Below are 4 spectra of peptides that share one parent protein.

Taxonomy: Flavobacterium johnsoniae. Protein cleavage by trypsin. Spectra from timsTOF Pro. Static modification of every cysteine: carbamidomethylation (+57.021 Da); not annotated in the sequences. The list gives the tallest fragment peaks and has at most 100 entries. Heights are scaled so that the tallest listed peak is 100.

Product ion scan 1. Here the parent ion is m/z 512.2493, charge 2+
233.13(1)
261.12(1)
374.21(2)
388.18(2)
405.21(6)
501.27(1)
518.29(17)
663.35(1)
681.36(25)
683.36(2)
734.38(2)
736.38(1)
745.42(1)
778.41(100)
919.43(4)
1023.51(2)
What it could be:
  NMPYITER | near certain
Assignments: 261.12 -> int PY | 374.21 -> int PYI | 388.18 -> y3-NH3 | 405.21 -> y3 | 501.27 -> y4-NH3 | 518.29 -> y4 | 663.35 -> y5-H2O | 681.36 -> y5 | 778.41 -> y6

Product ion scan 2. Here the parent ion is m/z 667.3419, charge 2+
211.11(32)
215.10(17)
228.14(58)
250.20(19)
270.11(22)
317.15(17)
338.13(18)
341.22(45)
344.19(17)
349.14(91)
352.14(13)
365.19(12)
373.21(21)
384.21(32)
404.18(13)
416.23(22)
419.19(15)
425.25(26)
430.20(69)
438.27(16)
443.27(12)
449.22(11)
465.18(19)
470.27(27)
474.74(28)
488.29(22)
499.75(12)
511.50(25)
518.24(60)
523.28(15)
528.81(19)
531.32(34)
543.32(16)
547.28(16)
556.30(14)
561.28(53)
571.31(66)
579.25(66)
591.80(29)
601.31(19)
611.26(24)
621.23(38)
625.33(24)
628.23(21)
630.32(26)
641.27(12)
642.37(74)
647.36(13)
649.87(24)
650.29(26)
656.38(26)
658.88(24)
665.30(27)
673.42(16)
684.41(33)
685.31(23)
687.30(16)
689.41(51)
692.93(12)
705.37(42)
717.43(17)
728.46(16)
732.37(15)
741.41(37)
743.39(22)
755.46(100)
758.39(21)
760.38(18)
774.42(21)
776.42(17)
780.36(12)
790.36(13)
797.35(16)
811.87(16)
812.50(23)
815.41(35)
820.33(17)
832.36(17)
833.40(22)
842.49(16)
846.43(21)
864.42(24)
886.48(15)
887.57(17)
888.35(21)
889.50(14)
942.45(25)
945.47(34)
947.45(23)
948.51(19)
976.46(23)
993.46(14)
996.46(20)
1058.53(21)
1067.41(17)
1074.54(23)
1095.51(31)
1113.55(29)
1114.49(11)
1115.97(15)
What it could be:
  LNIPVFAMVDTN | near certain
Assignments: 211.11 -> b2-NH3 | 228.14 -> b2 | 341.22 -> b3 | 349.14 -> y3 | 430.20 -> y4-H2O | 438.27 -> b4 | 449.22 -> int VFAM | 579.25 -> y5 | 650.29 -> y6 | 684.41 -> b6 | 755.46 -> b7 | 797.35 -> y7 | 886.48 -> b8 | 993.46 -> y9

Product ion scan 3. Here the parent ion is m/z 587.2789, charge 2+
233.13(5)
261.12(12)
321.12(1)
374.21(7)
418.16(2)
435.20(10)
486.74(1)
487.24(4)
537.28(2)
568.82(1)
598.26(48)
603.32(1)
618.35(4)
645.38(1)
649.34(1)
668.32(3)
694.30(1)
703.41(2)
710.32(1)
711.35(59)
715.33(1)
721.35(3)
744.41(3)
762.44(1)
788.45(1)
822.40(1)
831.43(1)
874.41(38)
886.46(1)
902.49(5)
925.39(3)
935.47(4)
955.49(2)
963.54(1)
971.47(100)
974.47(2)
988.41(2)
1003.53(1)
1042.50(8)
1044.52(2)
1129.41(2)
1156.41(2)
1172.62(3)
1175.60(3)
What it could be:
  MAPYIYMER | near certain
Assignments: 233.13 -> int PY-CO | 261.12 -> int PY | 374.21 -> int PYI | 435.20 -> y3 | 598.26 -> y4 | 668.32 -> int PYIYM | 711.35 -> y5 | 874.41 -> y6 | 971.47 -> y7 | 1042.50 -> y8

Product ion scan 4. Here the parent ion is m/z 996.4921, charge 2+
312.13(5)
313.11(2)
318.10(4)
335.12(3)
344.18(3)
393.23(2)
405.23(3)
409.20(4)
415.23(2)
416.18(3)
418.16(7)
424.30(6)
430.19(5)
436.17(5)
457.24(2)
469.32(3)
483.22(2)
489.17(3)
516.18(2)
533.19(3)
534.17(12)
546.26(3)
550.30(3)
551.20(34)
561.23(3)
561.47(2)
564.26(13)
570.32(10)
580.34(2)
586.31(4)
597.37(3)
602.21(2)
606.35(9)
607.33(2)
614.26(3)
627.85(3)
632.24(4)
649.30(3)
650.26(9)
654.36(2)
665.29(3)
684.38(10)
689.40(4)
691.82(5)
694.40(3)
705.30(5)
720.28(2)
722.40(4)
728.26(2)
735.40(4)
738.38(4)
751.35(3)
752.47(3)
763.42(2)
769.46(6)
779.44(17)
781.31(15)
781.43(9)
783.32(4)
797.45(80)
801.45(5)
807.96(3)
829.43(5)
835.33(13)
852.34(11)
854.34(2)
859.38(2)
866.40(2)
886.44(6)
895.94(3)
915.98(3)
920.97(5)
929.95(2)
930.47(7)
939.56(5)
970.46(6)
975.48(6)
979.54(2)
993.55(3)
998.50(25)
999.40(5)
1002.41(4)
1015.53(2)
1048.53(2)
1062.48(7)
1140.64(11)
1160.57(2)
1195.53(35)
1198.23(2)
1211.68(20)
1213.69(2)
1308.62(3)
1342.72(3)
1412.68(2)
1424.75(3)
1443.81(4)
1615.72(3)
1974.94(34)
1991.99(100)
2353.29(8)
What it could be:
  EAQKLNIPVFAMVDTNSD | near certain
Assignments: 318.10 -> y3-NH3 | 335.12 -> y3 | 415.23 -> int PVFA | 418.16 -> y4-H2O | 430.19 -> int VDTN | 436.17 -> y4 | 457.24 -> b4 | 533.19 -> y5-H2O | 534.17 -> y5-NH3 | 551.20 -> y5 | 570.32 -> b5 | 606.35 -> b11^2 | 632.24 -> y6-H2O | 650.26 -> y6 | 769.46 -> a7 | 779.44 -> b7-H2O | 781.31 -> y7 | 797.45 -> b7 | 829.43 -> b15^2 | 852.34 -> y8 | 920.97 -> b17-H2O^2 | 999.40 -> y9 | 1140.64 -> b10 | 1195.53 -> y11 | 1211.68 -> b11 | 1308.62 -> y12 | 1342.72 -> b12 | 1424.75 -> b13-NH3

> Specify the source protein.
Small ribosomal subunit protein uS2 (rpsB, A5FJG9).

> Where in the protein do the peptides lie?
MAPYIYMER (28-36), NMPYITER (89-96), EAQKLNIPVFAMVDTNSD (176-193), LNIPVFAMVDTN (180-191).

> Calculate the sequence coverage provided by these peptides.
In residues: 35 of 254, or 14%.